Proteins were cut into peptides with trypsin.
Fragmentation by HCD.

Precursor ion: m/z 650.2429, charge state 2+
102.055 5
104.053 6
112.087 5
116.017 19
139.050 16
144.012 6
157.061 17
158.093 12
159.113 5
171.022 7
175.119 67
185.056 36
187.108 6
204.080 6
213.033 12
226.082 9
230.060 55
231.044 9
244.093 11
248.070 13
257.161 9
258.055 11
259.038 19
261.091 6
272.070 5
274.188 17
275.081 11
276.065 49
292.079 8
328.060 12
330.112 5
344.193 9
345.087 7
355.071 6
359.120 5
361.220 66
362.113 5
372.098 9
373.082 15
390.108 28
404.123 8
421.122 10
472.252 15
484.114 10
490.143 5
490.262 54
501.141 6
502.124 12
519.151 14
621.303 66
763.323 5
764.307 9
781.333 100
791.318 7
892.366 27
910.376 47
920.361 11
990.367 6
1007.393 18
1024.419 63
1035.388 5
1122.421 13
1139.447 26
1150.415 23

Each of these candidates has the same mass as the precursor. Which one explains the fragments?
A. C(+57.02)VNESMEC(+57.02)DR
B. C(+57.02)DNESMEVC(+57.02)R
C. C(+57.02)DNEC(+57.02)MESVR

Option: C; peptide: C(+57.02)DNEC(+57.02)MESVR.

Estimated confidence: 99%
Labelled peaks: y6 at 781.33; y1 at 175.12; y5 at 621.30; y3 at 361.22; y8 at 1024.42; y4 at 490.26; b2 at 276.07; y7 at 910.38; b3 at 390.11; y7-18 at 892.37; y9 at 1139.45; y8-17 at 1007.39; y2 at 274.19; y4-18 at 472.25; b3-17 at 373.08; b4 at 519.15; a2 at 248.07; y9-17 at 1122.42; b4-17 at 502.12; y1-17 at 158.09; NE internal at 244.09; b2-18 at 258.06; EC(+57.02)M internal at 421.12; NE-18 internal at 226.08; y2-17 at 257.16; y3-17 at 344.19; b3-18 at 372.10; y6-17 at 764.31; NEC(+57.02) internal at 404.12; C(+57.02)M internal at 292.08; b4-18 at 501.14; SV internal at 187.11; ME internal at 261.09; imm(M) at 104.05; SV-28 internal at 159.11; DNE internal at 359.12; a3 at 362.11; y6-18 at 763.32; imm(E) at 102.06; imm(R-17) at 112.09